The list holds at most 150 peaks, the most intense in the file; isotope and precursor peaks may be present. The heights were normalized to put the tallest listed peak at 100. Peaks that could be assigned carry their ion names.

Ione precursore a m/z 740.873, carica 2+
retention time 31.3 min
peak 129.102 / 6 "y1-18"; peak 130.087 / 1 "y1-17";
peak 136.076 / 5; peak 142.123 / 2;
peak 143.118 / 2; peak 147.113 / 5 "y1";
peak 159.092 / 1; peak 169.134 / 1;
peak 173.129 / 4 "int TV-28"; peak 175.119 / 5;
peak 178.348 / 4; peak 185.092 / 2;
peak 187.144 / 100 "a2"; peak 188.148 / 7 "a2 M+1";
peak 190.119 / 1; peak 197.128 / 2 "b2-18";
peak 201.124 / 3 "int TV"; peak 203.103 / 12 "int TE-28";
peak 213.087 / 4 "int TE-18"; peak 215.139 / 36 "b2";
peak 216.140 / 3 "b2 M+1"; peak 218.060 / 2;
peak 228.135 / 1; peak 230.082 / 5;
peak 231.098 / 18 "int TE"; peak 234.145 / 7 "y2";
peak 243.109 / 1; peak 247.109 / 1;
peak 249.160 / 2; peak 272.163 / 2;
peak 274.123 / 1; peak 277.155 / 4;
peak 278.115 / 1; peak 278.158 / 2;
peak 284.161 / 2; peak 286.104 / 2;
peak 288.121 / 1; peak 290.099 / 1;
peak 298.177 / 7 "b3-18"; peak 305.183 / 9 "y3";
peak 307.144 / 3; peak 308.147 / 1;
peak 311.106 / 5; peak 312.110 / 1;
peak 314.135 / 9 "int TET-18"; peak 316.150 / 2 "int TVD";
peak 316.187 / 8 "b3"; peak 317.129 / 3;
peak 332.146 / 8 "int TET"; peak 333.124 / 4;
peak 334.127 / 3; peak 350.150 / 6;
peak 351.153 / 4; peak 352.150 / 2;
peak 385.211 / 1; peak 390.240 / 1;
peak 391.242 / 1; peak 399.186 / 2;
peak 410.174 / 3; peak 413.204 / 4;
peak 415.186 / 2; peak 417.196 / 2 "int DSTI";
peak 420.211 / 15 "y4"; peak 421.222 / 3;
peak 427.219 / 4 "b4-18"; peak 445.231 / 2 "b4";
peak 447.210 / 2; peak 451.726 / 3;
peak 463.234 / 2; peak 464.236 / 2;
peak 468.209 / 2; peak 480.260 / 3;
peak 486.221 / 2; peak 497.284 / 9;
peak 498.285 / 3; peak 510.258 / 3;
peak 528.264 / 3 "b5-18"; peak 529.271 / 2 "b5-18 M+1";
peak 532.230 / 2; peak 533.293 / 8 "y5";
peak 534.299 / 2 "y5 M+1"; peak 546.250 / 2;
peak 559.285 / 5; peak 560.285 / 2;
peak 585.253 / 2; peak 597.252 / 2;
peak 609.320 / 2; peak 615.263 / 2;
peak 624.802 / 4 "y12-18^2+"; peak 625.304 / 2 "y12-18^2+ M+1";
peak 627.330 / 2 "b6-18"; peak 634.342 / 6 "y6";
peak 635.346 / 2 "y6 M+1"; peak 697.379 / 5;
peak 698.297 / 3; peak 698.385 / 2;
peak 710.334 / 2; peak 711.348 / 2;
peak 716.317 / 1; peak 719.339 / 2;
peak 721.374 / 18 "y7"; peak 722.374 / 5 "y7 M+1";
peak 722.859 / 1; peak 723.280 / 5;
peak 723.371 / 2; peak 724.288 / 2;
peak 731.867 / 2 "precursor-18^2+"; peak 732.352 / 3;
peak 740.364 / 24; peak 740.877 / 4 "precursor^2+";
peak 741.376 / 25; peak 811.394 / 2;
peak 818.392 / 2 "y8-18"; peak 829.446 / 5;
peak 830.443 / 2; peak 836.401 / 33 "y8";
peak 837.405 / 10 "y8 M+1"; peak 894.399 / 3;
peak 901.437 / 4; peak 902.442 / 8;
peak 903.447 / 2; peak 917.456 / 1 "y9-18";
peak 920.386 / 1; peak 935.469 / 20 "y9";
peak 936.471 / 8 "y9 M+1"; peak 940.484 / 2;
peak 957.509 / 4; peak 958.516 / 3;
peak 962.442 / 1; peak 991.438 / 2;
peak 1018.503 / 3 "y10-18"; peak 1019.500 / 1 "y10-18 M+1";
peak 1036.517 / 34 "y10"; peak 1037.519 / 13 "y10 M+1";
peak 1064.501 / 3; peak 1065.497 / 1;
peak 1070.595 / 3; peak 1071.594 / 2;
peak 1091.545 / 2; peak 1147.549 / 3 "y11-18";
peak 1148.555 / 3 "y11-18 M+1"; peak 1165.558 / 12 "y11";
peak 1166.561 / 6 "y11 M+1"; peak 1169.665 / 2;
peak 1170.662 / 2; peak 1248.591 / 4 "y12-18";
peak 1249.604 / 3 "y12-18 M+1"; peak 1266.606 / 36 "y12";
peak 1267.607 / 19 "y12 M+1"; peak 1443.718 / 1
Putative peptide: TITETVDSTIDASK [almost certain, 99%]
Mods: none | Elemental formula: C61H105N15O27 | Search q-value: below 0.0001 | Protein match: Alanine-tRNA ligase (At2g45060, Q94AZ5) | Position in protein: 59-72 | Species: Arabidopsis thaliana | Neutral mass: 1479.731 Da

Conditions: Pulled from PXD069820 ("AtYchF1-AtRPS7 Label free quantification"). This sample is of Arabidopsis thaliana origin. Label-free proteomics of Arabidopsis seedlings overexpressing AtYchF1 or AtRPS7 in their respective knockdown mutant backgrounds. Lines expressing interaction-deficient mutant forms are included to assess the functional significance of the YchF1–RPS7 interaction, with Columbia wild type as a control. Total protein from 11-day-old whole seedlings, chloroform-methanol precipitation, urea lysis, DTT/iodoacetamide, overnight tryptic digestion, C18 desalting; label-free LC-MS/MS on an Orbitrap Fusion Lumos. Conditions of this sample: material: whole seedlings; time: 11 days old. Protein digestion was performed with trypsin. These are HCD spectra acquired on Orbitrap Fusion Lumos.